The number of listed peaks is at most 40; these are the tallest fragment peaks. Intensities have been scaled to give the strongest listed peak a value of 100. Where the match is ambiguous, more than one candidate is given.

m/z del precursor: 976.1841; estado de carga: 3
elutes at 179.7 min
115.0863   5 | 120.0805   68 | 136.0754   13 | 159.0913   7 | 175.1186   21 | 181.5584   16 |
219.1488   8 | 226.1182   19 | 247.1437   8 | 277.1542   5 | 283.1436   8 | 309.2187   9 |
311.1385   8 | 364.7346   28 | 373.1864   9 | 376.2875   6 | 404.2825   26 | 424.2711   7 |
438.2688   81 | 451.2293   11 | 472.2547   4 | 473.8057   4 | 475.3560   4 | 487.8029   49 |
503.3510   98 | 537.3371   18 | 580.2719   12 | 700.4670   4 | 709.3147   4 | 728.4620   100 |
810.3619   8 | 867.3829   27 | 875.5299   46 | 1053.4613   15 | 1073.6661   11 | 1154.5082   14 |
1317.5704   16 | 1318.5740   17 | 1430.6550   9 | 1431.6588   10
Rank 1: [+304.2071]-VVPQFVVFYLIYTWGTEEFER (high)
PTMs: a TMTpro tag on the N-terminus
Molecular formula: C137[13C]7H205N27[15N]2O36
Calculated monoisotopic mass: 2925.5278 Da
Explained intensity: 74%
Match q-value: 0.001
Organism: Homo sapiens
Stretches of unproven order: P3-Q4, F8-L10, F19-E20
Explained peaks: immonium F 120.0805, immonium Y 136.0754, immonium W 159.0913, y1 175.1186, int FV-CO 219.1488, y3++ 226.1182, int FV 247.1437, int YL 277.1542, int FY-CO 283.1436, int FY 311.1385, int PQF 373.1864, a1 376.2875, b1 404.2825, y3 451.2293, int VPQF 472.2547, a2 475.3560, b2 503.3510, y4 580.2719, a4 700.4670, y5 709.3147, b4 728.4620, y6 810.3619, y7 867.3829, b5 875.5299, y8 1053.4613, b7 1073.6661, y9 1154.5082, y10 1317.5704, y10 M+1 1318.5740, y11 1430.6550, y11 M+1 1431.6588

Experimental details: The sample was prepared from Homo sapiens. The study develops a plate-based, low-input, 18-plex TMT reactive cysteine profiling platform and uses it to screen electrophile libraries and covalent drugs for cysteine engagement in native human cell proteomes. Compound-treated lysates are labelled with a desthiobiotin iodoacetamide probe, multiplexed with TMT, enriched on streptavidin and analysed by LC-MS/MS. Conditions of this sample: strain: HEK293T; material: cell lysate; extract: DBIA-labelled cysteine peptides, streptavidin enrichment. Digest: trypsin. The measurements used Orbitrap Eclipse as the mass spectrometer and HCD for fragmentation.